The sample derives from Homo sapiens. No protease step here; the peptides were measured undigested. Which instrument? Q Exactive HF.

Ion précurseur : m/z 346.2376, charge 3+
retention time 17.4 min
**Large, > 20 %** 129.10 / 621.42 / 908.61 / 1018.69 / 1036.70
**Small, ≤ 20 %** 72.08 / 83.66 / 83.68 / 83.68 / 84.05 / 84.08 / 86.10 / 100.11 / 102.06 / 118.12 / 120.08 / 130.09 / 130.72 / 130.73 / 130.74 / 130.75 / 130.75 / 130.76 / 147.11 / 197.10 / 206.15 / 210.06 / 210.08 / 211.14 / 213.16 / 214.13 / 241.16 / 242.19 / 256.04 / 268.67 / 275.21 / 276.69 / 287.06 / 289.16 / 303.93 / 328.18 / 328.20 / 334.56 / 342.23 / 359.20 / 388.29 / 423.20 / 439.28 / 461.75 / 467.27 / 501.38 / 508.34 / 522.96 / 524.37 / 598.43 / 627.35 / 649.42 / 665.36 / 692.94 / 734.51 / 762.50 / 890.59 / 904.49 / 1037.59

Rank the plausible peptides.
GRKPPLLKK [0.99]

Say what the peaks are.
84.08 -> K-NH3 immonium; 86.10 -> L/I immonium; 129.10 -> y1-H2O+; 130.09 -> y1-NH3+; 147.11 -> y1+; 197.10 -> b2-NH3+; 214.13 -> b2+; 268.67 -> b5++; 275.21 -> y2+; 342.23 -> b3+; 388.29 -> y3+; 439.28 -> b4+; 501.38 -> y4+; 598.43 -> y5+; 621.42 -> a6+; 649.42 -> b6+; 734.51 -> a7+; 762.50 -> b7+; 890.59 -> b8+; 1036.70 -> prec+